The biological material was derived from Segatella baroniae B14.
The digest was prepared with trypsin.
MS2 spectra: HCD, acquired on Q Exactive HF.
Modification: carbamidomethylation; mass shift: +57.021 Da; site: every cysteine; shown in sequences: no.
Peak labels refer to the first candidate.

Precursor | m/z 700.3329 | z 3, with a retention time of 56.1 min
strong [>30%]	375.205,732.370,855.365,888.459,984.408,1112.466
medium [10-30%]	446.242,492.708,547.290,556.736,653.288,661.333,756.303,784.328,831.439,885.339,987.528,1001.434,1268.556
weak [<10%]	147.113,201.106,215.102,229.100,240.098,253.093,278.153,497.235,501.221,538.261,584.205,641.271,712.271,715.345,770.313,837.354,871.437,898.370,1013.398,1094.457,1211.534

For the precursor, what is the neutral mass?
With 1.00728 as the proton mass, (m/z − 1.00728) × 3 = 2097.977 Da.

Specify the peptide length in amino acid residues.
20 amino acid residues.

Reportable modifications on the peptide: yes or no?
No modifications to list.

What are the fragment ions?
147.11 = y(1); 278.15 = y(2); 375.21 = y(3); 446.24 = y(4); 547.29 = y(5); 661.33 = y(6); 732.37 = y(7); 831.44 = y(8); 888.46 = y(9); 987.53 = y(10); 215.10 = b(2); 538.26 = b(5); 653.29 = b(6); 784.33 = b(7); 855.37 = b(8); 984.41 = b(9); 492.71 = b(9)^2+; 1112.47 = b(10); 556.74 = b(10)^2+; 1211.53 = b(11); 1268.56 = b(12); 715.35 = y(7)-17; 871.44 = y(9)-17; 837.35 = b(8)-18; 1094.46 = b(10)-18; 201.11 = int PM-28; 229.10 = int PM; 253.09 = int HD

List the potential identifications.
VDSVHDMAEQVGVANTAPMK, probability 0.99

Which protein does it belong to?
Xaa-Pro aminopeptidase (pepP, D8DZF0), residues 135 to 154.